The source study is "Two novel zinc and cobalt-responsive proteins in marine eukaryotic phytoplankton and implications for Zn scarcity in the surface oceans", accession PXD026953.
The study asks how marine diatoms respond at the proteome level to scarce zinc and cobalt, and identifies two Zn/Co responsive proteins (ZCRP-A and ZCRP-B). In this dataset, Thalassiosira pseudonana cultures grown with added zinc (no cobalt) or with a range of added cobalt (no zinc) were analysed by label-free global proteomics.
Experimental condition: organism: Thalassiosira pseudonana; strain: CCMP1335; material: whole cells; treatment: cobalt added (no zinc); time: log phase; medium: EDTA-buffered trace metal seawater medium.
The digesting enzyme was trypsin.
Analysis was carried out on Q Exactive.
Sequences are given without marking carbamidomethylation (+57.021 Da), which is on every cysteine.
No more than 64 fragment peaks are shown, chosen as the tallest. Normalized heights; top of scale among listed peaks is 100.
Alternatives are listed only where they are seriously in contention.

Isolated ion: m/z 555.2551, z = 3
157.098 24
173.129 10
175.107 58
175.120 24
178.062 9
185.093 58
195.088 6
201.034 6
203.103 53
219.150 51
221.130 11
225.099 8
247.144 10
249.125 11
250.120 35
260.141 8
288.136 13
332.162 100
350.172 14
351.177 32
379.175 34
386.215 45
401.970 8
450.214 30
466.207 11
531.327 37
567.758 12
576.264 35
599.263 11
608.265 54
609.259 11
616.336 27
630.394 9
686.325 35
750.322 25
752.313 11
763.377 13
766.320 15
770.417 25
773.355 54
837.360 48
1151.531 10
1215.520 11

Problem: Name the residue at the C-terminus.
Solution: That is arginine (R).

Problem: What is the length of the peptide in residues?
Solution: 17 residues in total.

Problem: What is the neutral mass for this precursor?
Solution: Result 1662.743 Da; calc: (m/z − 1.00728) × 3.

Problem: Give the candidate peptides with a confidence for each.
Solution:
1. TTFVPSGHSGGADAGM(ox)R | near certain, 99%

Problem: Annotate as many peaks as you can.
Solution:
175.107 → a2
175.120 → y1
185.093 → b2-H2O
195.088 → internal-GH
203.103 → b2
219.150 → internal-FV-CO
221.130 → internal-TF-CO
225.099 → internal-HS
247.144 → internal-FV
249.125 → internal-TF
332.162 → b3-H2O
350.172 → b3
379.175 → y3
386.215 → y4-CH4SO
450.214 → y4
466.207 → internal-PSGHS
576.264 → y13-CH4SO++
599.263 → y13-H2O++
608.265 → y13++
686.325 → y8-CH4SO
750.322 → y8
773.355 → y9-CH4SO
837.360 → y9
1215.520 → y13

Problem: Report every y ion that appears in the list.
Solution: y1, y3, y4, y8, y9 and y13.

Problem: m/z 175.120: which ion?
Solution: The signal at m/z 175.120 corresponds to y1, namely the last residue (R), charge 1+.

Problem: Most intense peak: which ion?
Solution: mz=332.162; ion=b3-H2O; description=the first 3 residues (TTF), charge 1+ after loss of water